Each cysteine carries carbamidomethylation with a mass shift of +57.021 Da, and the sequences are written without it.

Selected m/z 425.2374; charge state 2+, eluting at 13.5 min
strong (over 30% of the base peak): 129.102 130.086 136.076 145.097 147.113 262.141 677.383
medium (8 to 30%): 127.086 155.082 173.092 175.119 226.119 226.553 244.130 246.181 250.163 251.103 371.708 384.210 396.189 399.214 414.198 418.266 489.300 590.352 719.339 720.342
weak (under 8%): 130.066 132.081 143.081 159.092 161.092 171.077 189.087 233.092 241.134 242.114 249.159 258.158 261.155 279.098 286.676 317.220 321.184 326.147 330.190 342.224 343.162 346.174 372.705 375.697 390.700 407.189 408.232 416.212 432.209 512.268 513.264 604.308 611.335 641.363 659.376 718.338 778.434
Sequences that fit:
  ATSTATAVK - 99%
Modifications: none
Elemental formula: C35H64N10O14
Matched intensity: 59%
Precursor neutral mass: 848.460 Da
Order not shown by the fragments: none
Peak annotations: 147.113 [y1], 129.102 [y1-H2O], 145.097 [a2], 677.383 [y7], 130.086 [y1-NH3], 173.092 [b2], 590.352 [y6], 155.082 [b2-H2O], 489.300 [y5], 418.266 [y4], 414.198 [b5-H2O], 244.130 [int(ATA)], 226.119 [int(ATA-H2O)], 246.181 [y2], 242.114 [b3-H2O], 317.220 [y3], 778.434 [y8], 161.092 [int(TS-CO)], 171.077 [int(TS-H2O)], 189.087 [int(TS)], 659.376 [y7-H2O], 432.209 [b5], 343.162 [b4-H2O], 286.676 [y6-H2O^2], 330.190 [y7-H2O^2]

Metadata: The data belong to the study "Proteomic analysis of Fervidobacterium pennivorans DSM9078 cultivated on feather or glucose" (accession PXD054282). In terms of species, the sample is from Fervidobacterium pennivorans DSM 9078. Recorded for this sample: strain: DSM 9078; genome: CP003260. Enzyme used for proteolysis: trypsin. Tandem mass spectra were obtained on Orbitrap Exploris 480.